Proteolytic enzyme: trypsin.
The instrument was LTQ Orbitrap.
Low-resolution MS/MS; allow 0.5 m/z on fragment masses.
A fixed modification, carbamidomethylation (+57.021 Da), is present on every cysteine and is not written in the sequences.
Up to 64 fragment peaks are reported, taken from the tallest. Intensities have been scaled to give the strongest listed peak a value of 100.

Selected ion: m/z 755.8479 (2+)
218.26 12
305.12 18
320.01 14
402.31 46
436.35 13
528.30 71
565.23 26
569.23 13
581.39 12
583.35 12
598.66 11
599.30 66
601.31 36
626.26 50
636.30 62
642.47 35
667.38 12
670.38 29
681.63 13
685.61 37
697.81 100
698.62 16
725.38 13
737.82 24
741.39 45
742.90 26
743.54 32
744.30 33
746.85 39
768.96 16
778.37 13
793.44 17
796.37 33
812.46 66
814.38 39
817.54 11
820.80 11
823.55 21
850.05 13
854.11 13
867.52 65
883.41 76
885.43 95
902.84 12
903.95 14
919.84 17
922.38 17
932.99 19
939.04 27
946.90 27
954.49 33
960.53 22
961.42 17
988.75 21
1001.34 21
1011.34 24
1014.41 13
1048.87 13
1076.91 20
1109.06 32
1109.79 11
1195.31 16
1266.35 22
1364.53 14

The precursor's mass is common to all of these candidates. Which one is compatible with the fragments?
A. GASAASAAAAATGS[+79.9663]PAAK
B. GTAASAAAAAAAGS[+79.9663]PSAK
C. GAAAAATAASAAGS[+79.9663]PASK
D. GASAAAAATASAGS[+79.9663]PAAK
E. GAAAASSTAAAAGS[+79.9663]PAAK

Answer B: GTAASAAAAAAAGS[+79.9663]PSAK. Looking at matched b and y ions, we get 2 for A, 11 for B, 9 for C, 5 for D and 4 for E.

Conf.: secure, 98%
Fragment matches: 218.26 [y2] | 305.12 [y3] | 402.31 [y4] | 569.23 [y5] | 626.26 [y6] | 601.31 [b8] | 814.38 [b11] | 885.43 [b12] | 1364.53 [b17] | 528.30 [y6-98] | 599.30 [y7-98] | 670.38 [y8-98] | 741.39 [y9-98] | 812.46 [y10-98] | 883.41 [y11-98] | 954.49 [y12-98] | 583.35 [b8-18] | 725.38 [b10-18] | 796.37 [b11-18] | 746.85 [parent-18^2]